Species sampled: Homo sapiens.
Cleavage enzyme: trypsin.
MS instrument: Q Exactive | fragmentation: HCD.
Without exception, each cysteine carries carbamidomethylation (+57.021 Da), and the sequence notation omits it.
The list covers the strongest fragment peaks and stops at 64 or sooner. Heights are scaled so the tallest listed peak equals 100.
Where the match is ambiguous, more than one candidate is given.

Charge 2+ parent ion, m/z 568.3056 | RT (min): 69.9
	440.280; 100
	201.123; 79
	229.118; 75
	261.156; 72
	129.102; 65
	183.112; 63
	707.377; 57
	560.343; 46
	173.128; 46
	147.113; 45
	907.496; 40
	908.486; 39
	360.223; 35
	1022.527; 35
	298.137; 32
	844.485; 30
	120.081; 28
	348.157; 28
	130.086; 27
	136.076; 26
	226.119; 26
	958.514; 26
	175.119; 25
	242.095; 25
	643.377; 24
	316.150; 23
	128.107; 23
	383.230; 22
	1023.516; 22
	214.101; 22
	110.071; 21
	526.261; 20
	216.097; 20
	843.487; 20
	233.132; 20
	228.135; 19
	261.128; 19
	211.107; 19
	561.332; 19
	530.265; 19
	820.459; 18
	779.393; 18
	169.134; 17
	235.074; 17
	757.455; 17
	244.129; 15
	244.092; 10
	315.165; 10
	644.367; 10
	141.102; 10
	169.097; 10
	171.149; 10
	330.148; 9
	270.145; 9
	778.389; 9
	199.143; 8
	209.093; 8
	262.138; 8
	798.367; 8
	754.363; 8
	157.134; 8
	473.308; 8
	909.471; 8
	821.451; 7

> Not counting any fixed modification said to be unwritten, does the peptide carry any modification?
Yes. Reportable: deamidation on N2 and oxidation on M5.

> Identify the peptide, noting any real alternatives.
LN[+0.9840]SLM[+15.9949]SLVNK [confident, 98%]

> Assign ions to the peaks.
147.113,y1
261.156,y2
360.223,y3
473.308,y4
560.343,y5
707.377,y6
820.459,y7
907.496,y8
1022.527,y9
229.118,b2
316.150,b3
129.102,y1-H2O
130.086,y1-NH3
244.129,y2-NH3
643.377,y6-CH4SO
958.514,y9-CH4SO
211.107,b2-H2O
298.137,b3-H2O
201.123,a2
330.148,internal-SLM[+15.9949]-H2O
348.157,internal-SLM[+15.9949]